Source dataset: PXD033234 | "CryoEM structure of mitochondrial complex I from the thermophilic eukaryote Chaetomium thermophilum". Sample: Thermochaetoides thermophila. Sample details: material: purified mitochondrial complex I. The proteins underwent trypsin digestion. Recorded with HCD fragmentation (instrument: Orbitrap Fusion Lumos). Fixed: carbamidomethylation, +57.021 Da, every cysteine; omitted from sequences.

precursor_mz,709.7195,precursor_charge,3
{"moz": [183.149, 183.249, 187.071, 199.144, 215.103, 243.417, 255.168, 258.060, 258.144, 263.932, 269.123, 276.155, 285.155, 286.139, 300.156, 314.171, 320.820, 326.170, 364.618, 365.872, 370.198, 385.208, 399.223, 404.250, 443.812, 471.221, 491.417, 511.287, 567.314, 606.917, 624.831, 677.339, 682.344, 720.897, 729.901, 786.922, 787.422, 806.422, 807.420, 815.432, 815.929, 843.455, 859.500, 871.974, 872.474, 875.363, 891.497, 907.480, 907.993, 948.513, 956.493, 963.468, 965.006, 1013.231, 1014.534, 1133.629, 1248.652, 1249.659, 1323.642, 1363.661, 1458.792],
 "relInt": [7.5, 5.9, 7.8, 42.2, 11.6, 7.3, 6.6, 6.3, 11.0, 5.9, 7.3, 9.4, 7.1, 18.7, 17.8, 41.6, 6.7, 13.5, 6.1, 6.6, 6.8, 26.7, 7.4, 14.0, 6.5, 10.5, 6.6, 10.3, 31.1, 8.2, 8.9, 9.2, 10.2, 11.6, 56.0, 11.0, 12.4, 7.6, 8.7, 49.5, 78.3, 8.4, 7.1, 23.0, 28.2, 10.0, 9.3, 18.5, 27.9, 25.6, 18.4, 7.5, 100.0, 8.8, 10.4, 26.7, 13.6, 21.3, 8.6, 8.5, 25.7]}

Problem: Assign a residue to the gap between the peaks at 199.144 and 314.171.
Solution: Gap 115.027: aspartate (D), residue mass 115.027.

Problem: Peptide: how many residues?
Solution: Residues: 20.

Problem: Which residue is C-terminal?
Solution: K, that is, lysine.

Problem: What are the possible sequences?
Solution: VVDALGNPIDGKGPINYKEK
Probability correct: 99%

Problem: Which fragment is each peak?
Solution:
y18(2+) 965.006
y15(2+) iso1 815.929
y13(2+) 729.901
y15(2+) 815.432
b2 199.144
b3 314.171
y4 567.314
y16(2+) iso1 872.474
b4 385.208
y10 1133.629
y13 1458.792
y8 948.513
y16(2+) 871.974
internal-VDA 286.139
y18-17(2+) 956.493
internal-DAL 300.156
y3 404.250
y11 1248.652
internal-PID 326.170
y14(2+) iso1 787.422
internal-VD 215.103
y13-18(2+) 720.897
y14(2+) 786.922
y2-18 258.144
y19(2+) 1014.534
internal-PIDGK 511.287
y2 276.155
y7 891.497
y11(2+) 624.831
internal-DA 187.071
y15-18(2+) 806.422
internal-VDAL 399.223
internal-GNP 269.123
internal-LGN 285.155

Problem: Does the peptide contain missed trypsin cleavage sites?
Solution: Total missed: 2 (after K12 and K18).

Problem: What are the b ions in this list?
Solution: b2, b3 and b4.